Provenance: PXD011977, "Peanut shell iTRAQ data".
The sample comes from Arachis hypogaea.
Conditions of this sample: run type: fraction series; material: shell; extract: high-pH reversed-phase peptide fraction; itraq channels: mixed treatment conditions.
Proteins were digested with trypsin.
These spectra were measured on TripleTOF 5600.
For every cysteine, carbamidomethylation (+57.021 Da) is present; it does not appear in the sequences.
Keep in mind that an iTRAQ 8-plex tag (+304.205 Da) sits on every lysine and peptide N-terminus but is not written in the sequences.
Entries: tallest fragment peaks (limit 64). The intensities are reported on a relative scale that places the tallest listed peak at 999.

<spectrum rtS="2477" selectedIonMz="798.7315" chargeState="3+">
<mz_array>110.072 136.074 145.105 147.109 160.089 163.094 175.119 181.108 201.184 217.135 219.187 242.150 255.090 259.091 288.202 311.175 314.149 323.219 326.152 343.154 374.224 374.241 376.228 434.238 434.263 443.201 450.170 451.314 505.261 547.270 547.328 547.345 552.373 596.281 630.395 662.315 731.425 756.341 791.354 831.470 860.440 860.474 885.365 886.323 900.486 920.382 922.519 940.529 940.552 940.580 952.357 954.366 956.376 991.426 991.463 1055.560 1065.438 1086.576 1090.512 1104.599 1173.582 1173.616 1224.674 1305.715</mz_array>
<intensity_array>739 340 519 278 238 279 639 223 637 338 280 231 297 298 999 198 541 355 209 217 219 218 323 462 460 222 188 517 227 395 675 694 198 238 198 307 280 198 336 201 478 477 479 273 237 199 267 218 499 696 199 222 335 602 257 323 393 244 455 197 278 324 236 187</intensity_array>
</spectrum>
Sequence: ELPSEPFSLVAEEDSGDLR
Match confidence: 0.99
Molecular formula: C97[13C]7H164N25[15N]O38
Precursor error: -7.4 ppm
From protein: 3'(2'),5'-bisphosphate nucleotidase (Ahy_B03g062042, A0A444ZSZ3)
Taxon: Arachis hypogaea
Precursor neutral mass: 2393.173 Da
Identified fragments: 288.202 is y2; 547.345 is b2; 175.119 is y1; 991.426 is y9; 860.474 is b5; 434.263 is b1; 1090.512 is y10; 791.354 is y7; 1173.616 is b8-H2O; 662.315 is y6; 731.425 is b4; 1086.576 is b7-H2O; 920.382 is y8; 1104.599 is b7